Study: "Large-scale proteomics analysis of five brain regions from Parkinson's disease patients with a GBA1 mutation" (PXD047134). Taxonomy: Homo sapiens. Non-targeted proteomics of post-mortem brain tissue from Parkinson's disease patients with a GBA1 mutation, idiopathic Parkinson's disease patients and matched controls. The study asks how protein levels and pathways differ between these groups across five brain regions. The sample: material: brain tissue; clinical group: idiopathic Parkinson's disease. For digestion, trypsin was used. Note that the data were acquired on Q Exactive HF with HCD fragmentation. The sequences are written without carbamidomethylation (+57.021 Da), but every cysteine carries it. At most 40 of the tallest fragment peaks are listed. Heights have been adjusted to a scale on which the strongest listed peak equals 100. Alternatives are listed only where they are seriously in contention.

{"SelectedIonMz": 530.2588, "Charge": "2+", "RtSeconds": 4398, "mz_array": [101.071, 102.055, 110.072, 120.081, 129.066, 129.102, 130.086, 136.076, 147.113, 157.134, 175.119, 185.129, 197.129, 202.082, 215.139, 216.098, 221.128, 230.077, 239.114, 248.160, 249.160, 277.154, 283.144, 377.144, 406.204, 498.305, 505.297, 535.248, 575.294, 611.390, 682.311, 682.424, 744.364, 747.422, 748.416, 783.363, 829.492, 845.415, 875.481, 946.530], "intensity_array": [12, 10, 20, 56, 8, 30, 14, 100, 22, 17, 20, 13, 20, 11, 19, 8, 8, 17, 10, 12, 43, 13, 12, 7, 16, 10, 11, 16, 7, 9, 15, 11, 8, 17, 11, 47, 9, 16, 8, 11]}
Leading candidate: YLTFEGSSR [99%]
Modified residues: none
Theoretical neutral mass: 1058.5033 Da
Explained intensity: 52%
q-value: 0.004
Source protein: SH3-containing GRB2-like protein 3-interacting protein 1 (SGIP1, Q9BQI5)
Measured neutral mass: 1058.503 Da
Peptide ends: one end was not made by the enzyme
Annotated peaks:
imm(E) 102.06
imm(F) 120.08
imm(Y) 136.08
y1 175.12
int LT-H2O 197.13
int LT 215.14
a2 249.16
b2 277.15
y4 406.20
y5 535.25
y6 682.31
y7 783.36